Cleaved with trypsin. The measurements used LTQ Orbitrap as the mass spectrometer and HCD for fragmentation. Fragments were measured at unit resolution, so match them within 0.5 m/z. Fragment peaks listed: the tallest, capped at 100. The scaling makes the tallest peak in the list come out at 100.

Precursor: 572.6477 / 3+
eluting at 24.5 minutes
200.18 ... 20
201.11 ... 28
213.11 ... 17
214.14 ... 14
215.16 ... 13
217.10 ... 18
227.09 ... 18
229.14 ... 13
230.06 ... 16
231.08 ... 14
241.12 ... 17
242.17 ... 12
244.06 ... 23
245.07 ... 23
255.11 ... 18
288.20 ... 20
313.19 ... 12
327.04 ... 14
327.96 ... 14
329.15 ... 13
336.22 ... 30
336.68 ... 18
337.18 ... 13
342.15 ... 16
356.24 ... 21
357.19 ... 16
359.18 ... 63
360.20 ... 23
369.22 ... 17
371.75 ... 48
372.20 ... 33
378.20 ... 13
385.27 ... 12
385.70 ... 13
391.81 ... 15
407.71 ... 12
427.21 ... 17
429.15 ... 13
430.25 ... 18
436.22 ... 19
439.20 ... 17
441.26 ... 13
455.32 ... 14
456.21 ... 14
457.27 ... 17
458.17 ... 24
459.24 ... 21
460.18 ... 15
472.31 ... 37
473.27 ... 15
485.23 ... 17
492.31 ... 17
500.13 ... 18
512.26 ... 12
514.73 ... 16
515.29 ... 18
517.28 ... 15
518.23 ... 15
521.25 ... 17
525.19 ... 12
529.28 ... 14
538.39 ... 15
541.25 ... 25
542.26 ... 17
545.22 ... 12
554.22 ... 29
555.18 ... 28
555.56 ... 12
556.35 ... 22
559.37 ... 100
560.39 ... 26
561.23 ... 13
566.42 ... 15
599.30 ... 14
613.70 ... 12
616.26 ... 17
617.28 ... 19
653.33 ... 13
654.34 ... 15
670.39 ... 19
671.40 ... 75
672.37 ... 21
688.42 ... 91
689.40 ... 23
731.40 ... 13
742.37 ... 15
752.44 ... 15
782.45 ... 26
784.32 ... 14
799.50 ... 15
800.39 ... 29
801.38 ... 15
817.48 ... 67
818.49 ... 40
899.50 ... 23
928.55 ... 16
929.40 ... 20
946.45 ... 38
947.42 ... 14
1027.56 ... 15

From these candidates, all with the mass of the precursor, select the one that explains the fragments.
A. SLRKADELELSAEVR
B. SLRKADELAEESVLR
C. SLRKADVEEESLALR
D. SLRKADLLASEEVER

Candidate C, SLRKADVEEESLALR.

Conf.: confident, 99%
Peak labels:
| m/z | ion |
|---|---|
| 288.20 | y2 |
| 359.18 | y3 |
| 472.31 | y4 |
| 559.37 | y5 |
| 688.42 | y6 |
| 817.48 | y7 |
| 946.45 | y8 |
| 201.11 | b2 |
| 485.23 | b4 |
| 671.40 | b6 |
| 336.22 | b6(2+) |
| 385.70 | b7(2+) |
| 899.50 | b8 |
| 455.32 | y4-NH3 |
| 538.39 | b5-H2O |
| 653.33 | b6-H2O |
| 654.34 | b6-NH3 |
| 670.39 | y6-H2O or b12-H2O(2+) |
| 473.27 | y4 isotope |
| 560.39 | y5 isotope |
| 672.37 | b6 isotope |
| 689.40 | y6 isotope |
| 818.49 | y7 isotope |
| 947.42 | y8 isotope |